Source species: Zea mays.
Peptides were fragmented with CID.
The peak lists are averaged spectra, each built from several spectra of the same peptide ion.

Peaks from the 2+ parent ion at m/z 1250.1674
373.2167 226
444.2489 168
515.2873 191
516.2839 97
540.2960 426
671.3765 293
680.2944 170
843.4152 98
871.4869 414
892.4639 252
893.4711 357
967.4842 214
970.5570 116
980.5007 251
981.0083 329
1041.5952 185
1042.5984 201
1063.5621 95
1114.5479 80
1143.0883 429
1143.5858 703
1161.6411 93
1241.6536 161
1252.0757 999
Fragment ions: 373.2167 (y3 +PTR), 444.2489 (y4 +A), 515.2873 (y5 +A), 671.3765 (y7 +GV), 871.4869 (y9 +SI), 970.5570 (y10 +V), 1041.5952 (y11 +A), 980.5007 (y20^2), 1143.0883 (y23^2 +PDL), 540.2960 (b5), 967.4842 (b9), 1114.5479 (b10 +F), 516.2839 (y5 isotope), 981.0083 (y20^2 isotope), 1042.5984 (y11 isotope), 1143.5858 (y23^2 isotope)
Proposed peptide: LTPDLPAC[+57.0215]VFTGSVAVSIGVAAPTR
Estimated confidence: high, 90%
Formula: C111H183N29O34S | Theoretical neutral mass: 2498.3203 Da | Explained intensity: 66% | Bonds covered: 11 of 24